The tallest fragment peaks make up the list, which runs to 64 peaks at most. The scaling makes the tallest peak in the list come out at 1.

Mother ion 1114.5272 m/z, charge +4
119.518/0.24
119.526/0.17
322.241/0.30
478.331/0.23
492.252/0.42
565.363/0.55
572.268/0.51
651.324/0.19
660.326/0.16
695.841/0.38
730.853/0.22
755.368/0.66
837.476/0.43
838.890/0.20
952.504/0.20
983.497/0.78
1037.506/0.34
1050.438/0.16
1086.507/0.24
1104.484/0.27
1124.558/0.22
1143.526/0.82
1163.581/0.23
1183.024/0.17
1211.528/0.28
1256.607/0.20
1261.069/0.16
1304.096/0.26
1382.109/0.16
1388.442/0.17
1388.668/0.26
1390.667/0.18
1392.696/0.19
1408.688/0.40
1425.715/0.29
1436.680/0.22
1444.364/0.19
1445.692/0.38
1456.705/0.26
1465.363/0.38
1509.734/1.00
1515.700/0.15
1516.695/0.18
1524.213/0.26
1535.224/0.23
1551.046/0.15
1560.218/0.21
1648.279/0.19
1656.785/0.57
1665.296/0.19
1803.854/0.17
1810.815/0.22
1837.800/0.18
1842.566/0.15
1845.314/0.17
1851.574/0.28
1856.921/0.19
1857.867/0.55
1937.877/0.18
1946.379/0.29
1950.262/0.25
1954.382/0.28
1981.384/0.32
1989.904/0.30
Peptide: [+304.2071]-VGSQGSDLDSSATPINTVDVNNESSSEGFIC[+57.0215]PQC[+57.0215]M[+15.9949]K[+304.2071]
Confidence: 90%
Modifications: a TMTpro tag on the N-terminus, carbamidomethylation on C31, carbamidomethylation on C34, oxidation on M35 and a TMTpro tag on K36
Molecular formula: C171[13C]14H298N46[15N]4O70S3
Monoisotopic mass: 4454.0809 Da
Precursor mass error: -0.3 ppm
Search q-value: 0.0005
Organism: Homo sapiens
Stretches of unproven order: V1-G2, Q4-S6, L8-D9, S10-A12, P14-T17, D19-V20, N21-S25, S26-E27, G28-F29, P32-K36
Peak assignments: c2 478.331, y5(2+) 492.252, c3 565.363, y6(2+) 572.268, y9(2+) 730.853, c6 837.476, y11(2+) 838.890, c7 952.504, y5 983.497, y16(2+) 1104.484, y6 1143.526, b9 1163.581, y18(2+) 1211.528, y7 1256.607, y19(2+) 1261.069, z8+H 1388.668, b12-H2O 1390.667, b12 1408.688, c12 1425.715, z9+H 1445.692, b13 1509.734, y24-NH3(2+) 1515.700, y24(2+) 1524.213, z33(2+) 1946.379, y33(2+) 1954.382, z34(2+) 1989.904

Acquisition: Biological source: Homo sapiens. Guanidine HCl extracts of valve leaflets; reduction, alkylation, trypsin/LysC digestion, C18 cleanup, TMTpro 16plex labelling, HILIC-Z glycopeptide enrichment into 16 fractions; nanoLC C18 on Orbitrap Ascend with HCD-alt-EThcD. Conditions of this sample: material: aortic valve leaflet; extract: guanidine HCl extract, glycopeptide enriched (HILIC-Z); multiplexed groups: control valve, noncalcified and calcified regions of diseased valve, pooled reference. Protein digestion was performed with trypsin. Measured on Orbitrap Ascend (EThcD).